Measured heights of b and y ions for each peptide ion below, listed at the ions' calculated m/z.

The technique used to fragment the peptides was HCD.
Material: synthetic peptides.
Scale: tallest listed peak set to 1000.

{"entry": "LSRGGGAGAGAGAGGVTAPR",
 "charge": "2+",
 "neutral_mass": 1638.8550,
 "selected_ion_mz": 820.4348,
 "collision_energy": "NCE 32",
 "data": {"175.119": [239, "y_1"],"201.123": [98, "b_2"],"272.172": [478, "y_2"],"343.209": [196, "y_3"],"357.224": [435, "b_3"],"414.246": [65, "b_4"],"444.257": [163, "y_4"],"456.736": [87, "b_12 2+"],"471.267": [87, "b_5"],"549.276": [217, "b_15 2+"],"585.305": [65, "y_15 2+"],"598.810": [87, "b_16 2+"],"599.326": [65, "b_7"],"600.346": [87, "y_6"],"649.334": [152, "b_17 2+"],"656.347": [87, "b_8"],"657.368": [185, "y_7"],"684.853": [65, "b_18 2+"],"720.377": [163, "y_18 2+"],"727.385": [130, "b_9"],"728.405": [120, "y_8"],"763.893": [174, "y_19 2+"],"784.406": [87, "b_10"],"785.426": [467, "y_9"],"855.443": [185, "b_11"],"856.464": [217, "y_10"],"912.465": [65, "b_12"],"913.485": [652, "y_11"],"983.502": [239, "b_13"],"984.522": [250, "y_12"],"1040.523": [87, "b_14"],"1041.544": [652, "y_13"],"1097.545": [250, "b_15"],"1112.581": [185, "y_14"],"1169.602": [250, "y_15"],"1196.613": [228, "b_16"],"1226.624": [217, "y_16"],"1283.645": [1000, "y_17"],"1297.661": [261, "b_17"],"1368.698": [522, "b_18"],"1465.751": [98, "b_19"]}}

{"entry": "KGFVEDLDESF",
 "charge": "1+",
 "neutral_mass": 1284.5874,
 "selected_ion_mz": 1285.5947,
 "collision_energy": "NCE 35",
 "data": {"166.086": [30, "y_1"],"186.124": [80, "b_2"],"253.118": [60, "y_2"],"333.192": [340, "b_3"],"382.161": [20, "y_3"],"432.261": [690, "b_4"],"497.188": [20, "y_4"],"561.303": [740, "b_5"],"610.272": [20, "y_5"],"676.330": [1000, "b_6"],"789.414": [460, "b_7"],"854.341": [10, "y_7"],"904.441": [710, "b_8"],"953.410": [20, "y_8"],"1033.484": [270, "b_9"],"1120.516": [150, "b_10"]}}

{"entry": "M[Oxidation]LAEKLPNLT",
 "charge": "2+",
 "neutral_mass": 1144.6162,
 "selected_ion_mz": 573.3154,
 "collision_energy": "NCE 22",
 "data": {"120.066": [70, "y_1"],"261.127": [510, "b_2"],"332.164": [210, "b_3"],"347.193": [10, "y_3"],"400.223": [20, "b_7 2+"],"443.256": [10, "y_8 2+"],"444.245": [310, "y_4"],"457.244": [310, "b_8 2+"],"461.206": [90, "b_4"],"499.798": [370, "y_9 2+"],"513.786": [1000, "b_9 2+"],"557.329": [60, "y_5"],"589.301": [40, "b_5"],"685.424": [110, "y_6"],"702.385": [300, "b_6"],"799.438": [20, "b_7"],"814.467": [370, "y_7"],"885.504": [780, "y_8"],"913.481": [300, "b_8"],"998.588": [60, "y_9"],"1026.565": [80, "b_9"]}}

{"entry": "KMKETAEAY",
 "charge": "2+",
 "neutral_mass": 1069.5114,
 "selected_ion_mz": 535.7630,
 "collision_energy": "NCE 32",
 "data": {"182.081": [1000, "y_1"],"253.118": [480, "y_2"],"260.143": [70, "b_2"],"345.186": [50, "b_6 2+"],"388.238": [50, "b_3"],"409.707": [120, "b_7 2+"],"445.226": [200, "b_8 2+"],"517.280": [50, "b_4"],"618.328": [70, "b_5"],"689.365": [180, "b_6"],"811.383": [60, "y_7"],"818.408": [420, "b_7"],"889.445": [350, "b_8"],"942.424": [80, "y_8"]}}

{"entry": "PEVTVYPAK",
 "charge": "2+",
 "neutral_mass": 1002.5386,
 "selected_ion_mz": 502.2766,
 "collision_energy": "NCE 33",
 "data": {"147.113": [230, "y_1"],"218.150": [120, "y_2"],"227.103": [680, "b_2"],"315.203": [1000, "y_3"],"326.171": [200, "b_3"],"427.219": [80, "b_4"],"478.266": [330, "y_4"],"526.287": [80, "b_5"],"577.334": [70, "y_5"],"678.382": [210, "y_6"],"689.350": [60, "b_6"],"777.451": [270, "y_7"],"906.493": [160, "y_8"]}}

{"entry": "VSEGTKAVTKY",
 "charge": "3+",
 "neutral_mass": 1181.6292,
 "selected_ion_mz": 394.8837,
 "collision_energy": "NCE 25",
 "data": {"182.081": [50, "y_1"],"187.108": [70, "b_2"],"310.176": [40, "y_2"],"411.224": [50, "y_3"],"434.250": [140, "y_8 2+"],"498.772": [210, "y_9 2+"],"510.292": [40, "y_4"],"542.288": [1000, "y_10 2+"],"581.329": [40, "y_5"],"673.352": [50, "b_7"],"709.424": [20, "y_6"],"867.493": [60, "y_8"]}}

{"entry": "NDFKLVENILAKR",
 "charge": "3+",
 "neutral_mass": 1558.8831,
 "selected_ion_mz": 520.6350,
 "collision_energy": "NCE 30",
 "data": {"175.119": [180, "y_1"],"230.077": [240, "b_2"],"244.171": [160, "y_4 2+"],"300.713": [70, "y_5 2+"],"303.214": [80, "y_2"],"357.735": [120, "y_6 2+"],"374.251": [520, "y_3"],"377.146": [110, "b_3"],"422.256": [120, "y_7 2+"],"423.721": [30, "b_7 2+"],"471.790": [180, "y_8 2+"],"480.743": [80, "b_8 2+"],"487.335": [1000, "y_4"],"505.241": [20, "b_4"],"528.332": [440, "y_9 2+"],"537.285": [20, "b_9 2+"],"592.380": [260, "y_10 2+"],"600.419": [130, "y_5"],"618.325": [80, "b_5"],"665.914": [290, "y_11 2+"],"714.462": [130, "y_6"],"717.393": [60, "b_6"],"723.427": [150, "y_12 2+"],"843.505": [110, "y_7"],"846.436": [90, "b_7"],"942.573": [50, "y_8"],"960.479": [160, "b_8"],"1055.657": [40, "y_9"],"1073.563": [30, "b_9"]}}

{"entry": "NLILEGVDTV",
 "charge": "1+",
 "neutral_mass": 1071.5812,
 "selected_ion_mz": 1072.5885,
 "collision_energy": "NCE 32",
 "data": {"219.134": [40, "y_2"],"228.134": [570, "b_2"],"334.161": [30, "y_3"],"341.218": [1000, "b_3"],"454.302": [170, "b_4"],"490.251": [20, "y_5"],"619.293": [50, "y_6"],"640.366": [130, "b_6"],"732.377": [70, "y_7"],"739.435": [50, "b_7"],"854.462": [10, "b_8"]}}

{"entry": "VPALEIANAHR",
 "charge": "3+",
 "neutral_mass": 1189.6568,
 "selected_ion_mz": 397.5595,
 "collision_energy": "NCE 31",
 "data": {"156.593": [70, "y_2 2+"],"175.119": [420, "y_1"],"192.111": [90, "y_3 2+"],"197.128": [180, "b_2"],"249.133": [120, "y_4 2+"],"268.166": [60, "b_3"],"284.651": [120, "y_5 2+"],"312.178": [320, "y_2"],"341.193": [100, "y_6 2+"],"381.250": [60, "b_4"],"383.215": [490, "y_3"],"405.714": [90, "y_7 2+"],"462.257": [150, "y_8 2+"],"497.258": [830, "y_4"],"497.775": [90, "y_9 2+"],"510.292": [140, "b_5"],"546.301": [40, "y_10 2+"],"568.295": [1000, "y_5"],"681.379": [610, "y_6"],"810.422": [560, "y_7"],"923.506": [220, "y_8"],"994.543": [180, "y_9"]}}

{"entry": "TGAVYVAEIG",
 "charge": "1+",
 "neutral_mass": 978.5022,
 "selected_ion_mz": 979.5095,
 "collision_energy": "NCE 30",
 "data": {"159.076": [60, "b_2"],"189.123": [80, "y_2"],"230.114": [640, "b_3"],"329.182": [740, "b_4"],"389.203": [40, "y_4"],"492.245": [1000, "b_5"],"591.314": [420, "b_6"],"662.351": [220, "b_7"],"791.393": [310, "b_8"],"904.477": [40, "b_9"]}}

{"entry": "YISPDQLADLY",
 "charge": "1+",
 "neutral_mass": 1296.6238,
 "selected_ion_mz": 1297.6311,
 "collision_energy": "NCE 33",
 "data": {"277.155": [320, "b_2"],"295.165": [70, "y_2"],"364.187": [330, "b_3"],"576.266": [220, "b_5"],"704.325": [1000, "b_6"],"722.372": [130, "y_6"],"817.409": [580, "b_7"],"888.446": [360, "b_8"],"934.452": [570, "y_8"],"1003.473": [630, "b_9"],"1021.484": [220, "y_9"],"1116.557": [160, "b_10"]}}

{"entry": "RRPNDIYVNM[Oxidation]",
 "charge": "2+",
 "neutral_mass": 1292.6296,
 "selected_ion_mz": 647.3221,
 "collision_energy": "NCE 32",
 "data": {"166.053": [241, "y_1"],"280.096": [414, "y_2"],"313.210": [138, "b_2"],"320.170": [1000, "b_5 2+"],"376.712": [241, "b_6 2+"],"379.165": [138, "y_3"],"458.243": [724, "b_7 2+"],"507.778": [448, "b_8 2+"],"524.305": [69, "b_4"],"564.799": [724, "b_9 2+"],"639.332": [621, "b_5"],"655.312": [69, "y_5"],"752.416": [69, "b_6"],"915.480": [103, "b_7"],"1014.548": [69, "b_8"]}}